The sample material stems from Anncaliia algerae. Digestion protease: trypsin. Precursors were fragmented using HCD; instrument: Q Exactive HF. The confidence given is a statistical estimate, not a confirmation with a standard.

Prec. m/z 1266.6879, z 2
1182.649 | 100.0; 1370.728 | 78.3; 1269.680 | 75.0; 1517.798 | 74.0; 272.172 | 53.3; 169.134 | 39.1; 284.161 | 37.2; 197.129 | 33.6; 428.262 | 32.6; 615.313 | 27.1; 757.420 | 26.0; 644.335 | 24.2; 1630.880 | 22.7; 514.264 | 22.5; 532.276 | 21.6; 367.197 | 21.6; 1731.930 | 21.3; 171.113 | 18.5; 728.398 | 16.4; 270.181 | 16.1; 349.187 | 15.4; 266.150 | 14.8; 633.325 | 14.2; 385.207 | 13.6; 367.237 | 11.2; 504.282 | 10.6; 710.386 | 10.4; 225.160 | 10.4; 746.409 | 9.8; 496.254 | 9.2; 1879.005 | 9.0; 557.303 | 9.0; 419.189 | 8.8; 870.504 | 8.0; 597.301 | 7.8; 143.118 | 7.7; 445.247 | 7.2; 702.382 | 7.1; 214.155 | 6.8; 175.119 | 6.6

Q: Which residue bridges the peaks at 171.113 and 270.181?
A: The difference is 99.068, which corresponds to valine (V), residue mass 99.068.

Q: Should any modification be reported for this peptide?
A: Nope.

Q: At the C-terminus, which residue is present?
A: Arginine, written R.

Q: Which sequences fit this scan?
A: GLVPVSTFTLFTSPNTILSEGVPR
How sure: 99%

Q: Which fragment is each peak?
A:
ion	m/z
y11	1182.649
y13	1370.728
y12	1269.680
y14	1517.798
y2	272.172
VP-CO internal	169.134
PVS internal	284.161
VP internal	197.129
y4	428.262
y7	757.420
y6	644.335
y15	1630.880
PVSTF internal	532.276
y16	1731.930
b2	171.113
b3	270.181
PVS-H2O internal	266.150
PVSTFT internal	633.325
PVST internal	385.207
b4	367.237
y17	1879.005
y5	557.303
y8	870.504
a2	143.118
y1	175.119

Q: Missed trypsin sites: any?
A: The peptide contains none.